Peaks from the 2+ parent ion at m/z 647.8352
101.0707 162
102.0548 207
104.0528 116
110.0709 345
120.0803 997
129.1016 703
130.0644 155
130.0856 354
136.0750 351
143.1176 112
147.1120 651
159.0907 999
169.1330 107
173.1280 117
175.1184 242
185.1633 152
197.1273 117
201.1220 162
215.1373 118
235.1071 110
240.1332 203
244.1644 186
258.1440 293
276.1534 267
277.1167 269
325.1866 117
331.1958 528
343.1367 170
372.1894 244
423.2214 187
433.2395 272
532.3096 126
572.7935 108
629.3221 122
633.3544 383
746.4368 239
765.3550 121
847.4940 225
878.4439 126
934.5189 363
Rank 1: SSWSTLTVSQAK
Chance of being right: 99%
Monoisotopic mass: 1293.6565 Da
Share of listed intensity explained: 44%
Protein: Disks large-associated protein 2 (Dlgap2, Q8BJ42)
Organism: Mus musculus
Measured neutral mass: 1293.656 Da
Marked peaks: 147.1120 [y1]; 433.2395 [y4]; 532.3096 [y5]; 633.3544 [y6]; 746.4368 [y7]; 847.4940 [y8]; 934.5189 [y9]; 129.1016 [y1-H2O]; 130.0856 [y1-NH3]; 201.1220 [y2-NH3]; 343.1367 [b3-H2O]; 101.0707 [imm Q]; 159.0907 [imm W]

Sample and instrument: The sample is from Mus musculus. Experimental condition: treatment: proximity labeling with Lamp1 bait. The protein sample was treated with trypsin for digestion. Instrument and fragmentation method: Q Exactive, HCD.